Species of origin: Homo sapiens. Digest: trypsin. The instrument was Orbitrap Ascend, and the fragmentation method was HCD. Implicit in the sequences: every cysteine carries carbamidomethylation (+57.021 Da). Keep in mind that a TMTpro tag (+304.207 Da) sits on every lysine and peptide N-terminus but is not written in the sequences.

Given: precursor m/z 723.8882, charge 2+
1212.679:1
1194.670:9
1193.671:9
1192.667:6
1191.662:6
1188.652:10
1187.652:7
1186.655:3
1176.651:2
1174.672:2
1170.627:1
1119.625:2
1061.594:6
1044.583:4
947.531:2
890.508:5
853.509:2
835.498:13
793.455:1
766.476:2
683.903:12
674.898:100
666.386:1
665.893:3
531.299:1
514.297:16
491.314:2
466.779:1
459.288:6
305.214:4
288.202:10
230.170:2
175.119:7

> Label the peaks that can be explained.
* 175.119 = y1 +R
* 288.202 = y2 +I
* 514.297 = y4 +PE
* 459.288 = b2 +PG
* 766.476 = b5 +PPL
* 793.455 = y7-H3PO4
* 890.508 = y8-H3PO4
* 947.531 = y9-H3PO4
* 835.498 = b6-H3PO4
* 1061.594 = b8-H3PO4
* 1174.672 = b9-H3PO4
* 674.898 = prec-H3PO4++
* 305.214 = intact tag

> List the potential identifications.
PGPPLS[+79.9663]PEIR (confident)

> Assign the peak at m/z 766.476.
The peak at m/z 766.476 is b5: the first 5 residues (PGPPL), charge 1+.

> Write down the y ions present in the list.
y1, y2 and y4.